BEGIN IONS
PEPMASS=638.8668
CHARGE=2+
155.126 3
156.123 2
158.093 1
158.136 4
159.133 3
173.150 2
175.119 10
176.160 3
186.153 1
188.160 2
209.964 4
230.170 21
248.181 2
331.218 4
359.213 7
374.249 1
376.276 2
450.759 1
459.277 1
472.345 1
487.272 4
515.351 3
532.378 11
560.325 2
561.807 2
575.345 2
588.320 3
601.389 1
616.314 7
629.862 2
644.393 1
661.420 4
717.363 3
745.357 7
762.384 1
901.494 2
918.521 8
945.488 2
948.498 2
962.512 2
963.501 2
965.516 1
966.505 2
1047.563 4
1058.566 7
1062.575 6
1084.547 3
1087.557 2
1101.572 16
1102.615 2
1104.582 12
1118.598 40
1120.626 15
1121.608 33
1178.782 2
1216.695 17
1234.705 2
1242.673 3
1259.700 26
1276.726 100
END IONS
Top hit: [+229.1629]-EGAEEK[+229.1629]R (confidence 98%)
PTMs: a TMT 6/10/11-plex tag on the N-terminus and a TMT 6/10/11-plex tag on K6
Theoretical neutral mass: 1275.7189 Da
Intensity explained: 47%
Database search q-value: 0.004
Neutral mass: 1275.719 Da
Cleavage: one end was not made by the enzyme
Fragment assignments: 175.119 [y_1], 532.378 [y_2], 661.420 [y_3], 918.521 [y_6], 359.213 [b_1], 487.272 [b_3], 616.314 [b_4], 745.357 [b_5], 1102.615 [b_6], 158.093 [y_1-17], 515.351 [y_2-17], 644.393 [y_3-17], 901.494 [y_6-17], 450.759 [y_6-18^2+], 331.218 [a_1], 459.277 [a_3], 588.320 [a_4], 717.363 [a_5], 629.862 [precursor-18^2+], 1276.726 [precursor], 230.170 [cleaved tag]

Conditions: Sample details: organism: Eulimnogammarus cyaneus; material: whole body; mixed conditions: heat shock (24.6 °C, 24 h), control 6 °C before and after exposition, pooled reference. The proteins had been digested by trypsin. The measurements were made on Q Exactive. Where isotope peaks gave a fragment's charge, it was converted to its singly charged m/z.